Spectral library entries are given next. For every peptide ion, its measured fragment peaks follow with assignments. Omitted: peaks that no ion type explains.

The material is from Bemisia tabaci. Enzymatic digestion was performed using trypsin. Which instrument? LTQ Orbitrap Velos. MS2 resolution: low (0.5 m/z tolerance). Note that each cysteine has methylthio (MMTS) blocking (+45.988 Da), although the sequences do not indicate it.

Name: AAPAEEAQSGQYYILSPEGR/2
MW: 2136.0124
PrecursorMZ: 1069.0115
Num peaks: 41
458.31 42 y4
545.18 66 y5
546.28 8 y5 iso1
640.35 11 b7 or y6-H2O
658.29 44 y6
659.37 6 y6 iso1
768.37 8 b8
771.41 31 y7
772.40 6 y7 iso1
837.30 5 b9-H2O
855.40 10 b9
934.42 32 y8
935.48 7 y8 iso1
997.98 100 y18²⁺
1040.28 12 b11
1041.30 5 b11 iso1
1097.39 24 y9
1098.36 5 y9 iso1
1203.33 14 b12
1204.35 8 b12 iso1
1225.49 9 y10
1282.47 37 y11
1283.58 9 y11 iso1
1366.38 20 b13
1367.40 11 b13 iso1
1369.51 32 y12
1370.50 17 y12 iso1
1479.44 31 b14
1480.42 19 b14 iso1
1497.52 11 y13
1498.52 9 y13 iso1
1568.50 14 y14
1569.59 6 y14 iso1
1574.56 7 b15-H2O
1592.50 60 b15
1593.49 32 b15 iso1
1661.50 10 b16-H2O
1662.50 9 b16-H2O iso1
1679.55 44 b16
1680.56 24 b16 iso1
1697.64 4 y15
Confidence: 99%

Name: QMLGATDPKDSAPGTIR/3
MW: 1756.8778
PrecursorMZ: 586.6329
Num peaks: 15
272.29 4 y5²⁺
484.31 4 b5-NH3
500.39 3 y15³⁺
521.35 100 y10²⁺
543.27 13 y5
544.35 3 y5 iso1
629.40 10 y12²⁺
664.88 3 y13²⁺
693.48 16 y14²⁺
699.27 34 b7-H2O
717.29 6 b7
718.31 1 b7 iso1
750.09 14 y15²⁺
816.36 2 y8
817.38 2 y8 iso1
Confidence: 99%

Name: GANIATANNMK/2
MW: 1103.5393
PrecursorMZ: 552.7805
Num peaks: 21
243.17 5 b3
427.39 15 b5
428.47 1 b5 iso1
488.86 5 y9²⁺
506.18 11 y4
507.23 2 y4 iso1
511.33 2 b6-NH3
528.18 9 b6
543.88 100 precursor-H2O²⁺
577.19 13 y5
578.22 2 y5 iso1
581.34 2 b7-H2O
582.23 3 b7-NH3
599.28 6 b7
600.32 1 b7 iso1
678.27 36 y6
679.26 6 y6 iso1
731.29 5 y7-H2O
749.30 56 y7
750.30 11 y7 iso1
862.45 4 y8
Confidence: 90%